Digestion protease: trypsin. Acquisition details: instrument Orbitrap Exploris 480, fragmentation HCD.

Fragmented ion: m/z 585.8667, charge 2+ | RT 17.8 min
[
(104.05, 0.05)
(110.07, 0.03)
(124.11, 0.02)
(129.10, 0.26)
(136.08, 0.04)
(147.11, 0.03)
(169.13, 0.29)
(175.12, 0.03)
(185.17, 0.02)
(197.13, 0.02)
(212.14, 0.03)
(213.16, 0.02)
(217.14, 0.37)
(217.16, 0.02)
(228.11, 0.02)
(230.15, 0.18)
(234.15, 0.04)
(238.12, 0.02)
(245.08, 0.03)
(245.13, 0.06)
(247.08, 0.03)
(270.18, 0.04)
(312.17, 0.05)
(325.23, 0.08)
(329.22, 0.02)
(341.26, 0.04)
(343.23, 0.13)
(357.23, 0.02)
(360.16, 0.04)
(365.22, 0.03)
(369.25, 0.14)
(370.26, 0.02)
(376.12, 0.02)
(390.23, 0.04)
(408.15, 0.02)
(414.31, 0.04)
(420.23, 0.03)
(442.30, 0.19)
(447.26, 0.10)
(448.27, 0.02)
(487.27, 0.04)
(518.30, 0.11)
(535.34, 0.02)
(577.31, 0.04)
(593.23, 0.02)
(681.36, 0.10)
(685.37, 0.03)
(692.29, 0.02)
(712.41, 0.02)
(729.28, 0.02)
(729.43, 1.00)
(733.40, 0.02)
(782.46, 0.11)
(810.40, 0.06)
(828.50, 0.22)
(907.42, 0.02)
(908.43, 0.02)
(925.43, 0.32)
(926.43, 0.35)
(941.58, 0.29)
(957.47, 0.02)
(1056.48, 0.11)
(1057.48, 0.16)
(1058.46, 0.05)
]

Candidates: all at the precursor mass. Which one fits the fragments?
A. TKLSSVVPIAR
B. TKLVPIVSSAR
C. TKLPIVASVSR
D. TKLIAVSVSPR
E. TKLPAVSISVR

TKLVPIVSSAR, labeled B. b and y ions matched: 6 for A, 11 for B, 6 for C, 7 for D and 6 for E.

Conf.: almost certain
Fragment assignments:
| m/z | ion |
|---|---|
| 175.12 | y(1) |
| 212.14 | b(2)-H2O |
| 230.15 | b(2) |
| 270.18 | b(5)^2 |
| 325.23 | b(3)-H2O |
| 341.26 | internal-KLV |
| 343.23 | b(3) |
| 365.22 | y(7)^2 |
| 414.31 | a(4) |
| 420.23 | y(4) |
| 442.30 | b(4) |
| 535.34 | y(10)^2 |
| 729.43 | y(7) |
| 828.50 | y(8) |
| 941.58 | y(9) |
Another precursor seems to contribute: IMDEYAGGVSK [z=2] - y(1) 147.11, y(2) 234.15, b(2) 245.13, b(3) 360.16, y(5) 447.26, y(6) 518.30, y(7) 681.36, y(8) 810.40, y(9) 925.43, y(10) 1056.48